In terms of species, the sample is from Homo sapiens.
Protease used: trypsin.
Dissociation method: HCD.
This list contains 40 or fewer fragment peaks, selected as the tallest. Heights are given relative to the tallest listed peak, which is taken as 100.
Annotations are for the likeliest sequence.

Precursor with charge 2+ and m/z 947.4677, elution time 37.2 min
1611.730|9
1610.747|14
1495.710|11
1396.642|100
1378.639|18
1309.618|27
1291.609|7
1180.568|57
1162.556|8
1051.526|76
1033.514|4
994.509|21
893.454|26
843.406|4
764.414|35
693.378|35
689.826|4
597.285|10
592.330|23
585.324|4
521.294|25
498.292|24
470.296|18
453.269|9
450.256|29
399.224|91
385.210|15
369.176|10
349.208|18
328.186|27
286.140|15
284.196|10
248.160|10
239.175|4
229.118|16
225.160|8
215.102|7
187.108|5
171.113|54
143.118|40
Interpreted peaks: 143.118 = a2, 171.113 = b2, 187.108 = internal VS, 215.102 = internal DV, 229.118 = internal LD, 248.160 = y2, 284.196 = b3, 328.186 = internal VLD, 349.208 = y3, 399.224 = b4, 450.256 = y4, 470.296 = a5, 498.292 = b5, 521.294 = y5, 585.324 = b6, 592.330 = y6, 689.826 = y14-H2O++, 693.378 = y7, 764.414 = y8, 843.406 = b8, 893.454 = y9, 994.509 = y10, 1033.514 = y11-H2O, 1051.526 = y11, 1162.556 = y12-H2O, 1180.568 = y12, 1291.609 = y13-H2O, 1309.618 = y13, 1378.639 = y14-H2O, 1396.642 = y14, 1495.710 = y15, 1610.747 = y16
Match: AVLDVSEEGTEATAATTTK (prob. 0.99)
Mods: none
Molecular formula: C78H132N20O34
Monoisotopic mass: 1892.9215 Da
Share of listed intensity explained: 91%
Organism: Homo sapiens
Measured neutral mass: 1892.921 Da
Order taken from the database: A1-V2, T18-K19